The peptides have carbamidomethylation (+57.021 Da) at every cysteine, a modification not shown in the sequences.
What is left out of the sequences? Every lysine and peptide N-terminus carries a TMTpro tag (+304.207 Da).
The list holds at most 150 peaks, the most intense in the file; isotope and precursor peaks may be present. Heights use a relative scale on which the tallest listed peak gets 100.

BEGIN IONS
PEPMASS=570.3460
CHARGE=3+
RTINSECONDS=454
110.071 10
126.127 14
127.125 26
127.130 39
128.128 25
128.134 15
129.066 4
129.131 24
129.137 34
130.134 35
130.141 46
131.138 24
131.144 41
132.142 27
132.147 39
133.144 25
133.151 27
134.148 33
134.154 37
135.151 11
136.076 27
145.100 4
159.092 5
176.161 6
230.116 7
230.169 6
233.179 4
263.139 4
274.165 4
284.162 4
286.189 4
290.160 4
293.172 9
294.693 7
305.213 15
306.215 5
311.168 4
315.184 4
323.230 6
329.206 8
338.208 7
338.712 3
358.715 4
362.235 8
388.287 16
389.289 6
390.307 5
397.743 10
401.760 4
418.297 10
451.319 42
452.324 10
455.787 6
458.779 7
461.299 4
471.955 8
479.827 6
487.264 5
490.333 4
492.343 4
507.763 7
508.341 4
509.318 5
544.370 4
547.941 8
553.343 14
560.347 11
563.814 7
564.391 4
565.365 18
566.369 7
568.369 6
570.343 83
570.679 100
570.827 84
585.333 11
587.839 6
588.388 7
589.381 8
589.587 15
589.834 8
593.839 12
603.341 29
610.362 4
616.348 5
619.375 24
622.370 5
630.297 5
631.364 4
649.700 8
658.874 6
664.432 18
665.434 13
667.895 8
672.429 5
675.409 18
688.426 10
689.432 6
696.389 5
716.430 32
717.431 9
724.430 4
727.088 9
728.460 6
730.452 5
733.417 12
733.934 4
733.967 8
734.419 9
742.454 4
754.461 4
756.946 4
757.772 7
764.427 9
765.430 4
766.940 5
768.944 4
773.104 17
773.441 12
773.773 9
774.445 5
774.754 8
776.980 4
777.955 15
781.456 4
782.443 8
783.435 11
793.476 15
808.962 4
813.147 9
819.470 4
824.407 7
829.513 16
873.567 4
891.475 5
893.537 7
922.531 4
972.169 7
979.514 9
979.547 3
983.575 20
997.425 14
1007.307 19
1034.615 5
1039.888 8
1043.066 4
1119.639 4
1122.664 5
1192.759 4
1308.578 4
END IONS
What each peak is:
- y1 +K, 451.319
- y2^2 +H, 294.693
- y3 +S, 675.409
- y3^2, 338.208
- y5^2 +QL, 458.779
- b1 +L, 418.297
- b2 +F, 565.365
- b3 +V, 664.432
- b4 +E, 793.476
- b6 +QL, 1034.615
- y3-H2O^2, 329.206
- a1, 390.307
- prec^3, 570.343
- Imm-H, 110.071
- intact tag, 305.213
- tag reporter, 126.127
- tag reporter, 127.125
- tag reporter, 127.130
- tag reporter, 128.128
- tag reporter, 128.134
- tag reporter, 129.131
- tag reporter, 129.137
- tag reporter, 130.134
- tag reporter, 130.141
- tag reporter, 131.138
- tag reporter, 131.144
- tag reporter, 132.142
- tag reporter, 132.147
- tag reporter, 133.144
- tag reporter, 133.151
- tag reporter, 134.148
- tag reporter, 134.154
- tag reporter, 135.151
- intact tag isotope, 306.215
- y3^2 isotope, 338.712
- y1 isotope, 452.324
- b2 isotope, 566.369
- prec^3 isotope, 570.679
- b3 isotope, 665.434
Putative peptide: LFVEQLSHK (near certain)
Modifications: only the fixed ones
Elemental formula: C67[13C]14H131N15[15N]4O20
Precursor error: -0.4 ppm
Matched intensity: 50%
Cleavages seen: 7 of 8
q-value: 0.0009
Protein: Phosphofurin acidic cluster sorting protein 2 (PACS2, Q86VP3)
Species: Homo sapiens
Precursor neutral mass: 1708.016 Da
Order not shown by the fragments: Q5-L6

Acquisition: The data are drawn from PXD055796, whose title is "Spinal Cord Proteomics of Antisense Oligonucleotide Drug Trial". The sample comes from Homo sapiens. Sample details: run type: fraction series; material: spinal cord tissue; extract: high-pH reversed-phase peptide fraction; fraction: 24. Digestion was done with trypsin. Recorded with HCD fragmentation (instrument: Orbitrap Astral).